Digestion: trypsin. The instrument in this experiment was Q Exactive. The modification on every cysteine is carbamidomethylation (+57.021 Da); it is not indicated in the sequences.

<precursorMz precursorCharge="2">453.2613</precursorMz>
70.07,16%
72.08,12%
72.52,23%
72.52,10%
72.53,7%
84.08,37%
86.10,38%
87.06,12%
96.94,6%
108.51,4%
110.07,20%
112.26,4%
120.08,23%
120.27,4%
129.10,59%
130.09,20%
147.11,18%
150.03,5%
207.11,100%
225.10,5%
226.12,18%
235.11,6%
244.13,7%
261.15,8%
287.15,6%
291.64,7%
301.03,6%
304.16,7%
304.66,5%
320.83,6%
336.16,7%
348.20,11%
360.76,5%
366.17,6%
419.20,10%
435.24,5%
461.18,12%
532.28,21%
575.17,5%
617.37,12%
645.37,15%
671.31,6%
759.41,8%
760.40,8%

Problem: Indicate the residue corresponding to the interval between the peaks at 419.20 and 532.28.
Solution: Here the gap is 113.08, a match for leucine or isoleucine (L/I) with its residue mass of 113.08.

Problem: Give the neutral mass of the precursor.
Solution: Applying (m/z − 1.00728) × 2 yields 904.508 Da.

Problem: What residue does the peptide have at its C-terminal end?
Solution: Lysine (K)

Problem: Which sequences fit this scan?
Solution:
1. FRDLLNK (0.98)

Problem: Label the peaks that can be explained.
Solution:
- immonium K-NH3, 84.08
- immonium L/I, 86.10
- immonium N, 87.06
- immonium F, 120.08
- y(1)-H2O, 129.10
- y(1)-NH3, 130.09
- y(1), 147.11
- y(2)-NH3, 244.13
- y(2), 261.15
- b(2)-NH3, 287.15
- b(3), 419.20
- b(4), 532.28
- a(5), 617.37
- b(5), 645.37
- b(6), 759.41

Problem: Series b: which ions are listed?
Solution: b3, b4, b5 and b6.